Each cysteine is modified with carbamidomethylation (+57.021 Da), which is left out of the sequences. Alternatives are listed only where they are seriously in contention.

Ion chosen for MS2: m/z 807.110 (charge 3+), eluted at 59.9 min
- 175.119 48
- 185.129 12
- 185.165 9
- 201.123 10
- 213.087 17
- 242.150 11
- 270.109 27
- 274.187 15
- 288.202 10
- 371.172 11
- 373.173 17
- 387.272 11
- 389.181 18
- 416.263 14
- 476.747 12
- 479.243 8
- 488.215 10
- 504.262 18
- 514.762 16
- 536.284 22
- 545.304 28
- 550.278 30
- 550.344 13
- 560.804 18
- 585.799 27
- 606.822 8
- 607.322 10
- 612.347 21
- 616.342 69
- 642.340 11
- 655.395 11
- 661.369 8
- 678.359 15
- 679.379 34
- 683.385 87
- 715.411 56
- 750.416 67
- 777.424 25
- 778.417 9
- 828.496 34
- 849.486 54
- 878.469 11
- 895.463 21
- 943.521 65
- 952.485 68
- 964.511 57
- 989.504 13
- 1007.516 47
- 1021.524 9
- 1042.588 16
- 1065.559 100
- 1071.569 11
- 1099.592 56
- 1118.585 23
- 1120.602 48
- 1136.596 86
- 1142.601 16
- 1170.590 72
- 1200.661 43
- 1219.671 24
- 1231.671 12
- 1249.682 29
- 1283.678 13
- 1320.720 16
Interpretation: LQVEHAVTELVTGVDLVAEQIR, probability 0.99
PTMs: none
Molecular formula: C106H179N29O35
Theoretical neutral mass: 2418.3118 Da
Explained intensity: 36%
Backbone bonds with an ion: 18 of 21
From protein: Biotin-dependent 3-methylcrotonyl-coenzyme A carboxylase alpha1 subunit (accC, Q0RN96)
Organism: Frankia alni
Neutral mass: 2418.308 Da
Order taken from the database: L1-Q2, V3-H5
Ion assignments: 175.119 y1, 242.150 b2, 288.202 y2, 373.173 int TGVD, 416.263 y3, 504.262 b9^2+, 545.304 y4, 560.804 b10^2+, 607.322 b5, 616.342 y5, 678.359 b6, 715.411 y6, 777.424 b7, 828.496 y7, 878.469 b8, 943.521 y8, 989.504 b9-H2O, 1007.516 b9, 1042.588 y9, 1120.602 b10, 1200.661 y11, 1219.671 b11, 1320.720 b12

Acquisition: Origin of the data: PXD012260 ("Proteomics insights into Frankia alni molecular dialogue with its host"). Organism(s): Frankia alni ACN14a. Recorded for this sample: strain: ACN14a. Protein digestion was performed with trypsin. Spectrometer: Q Exactive.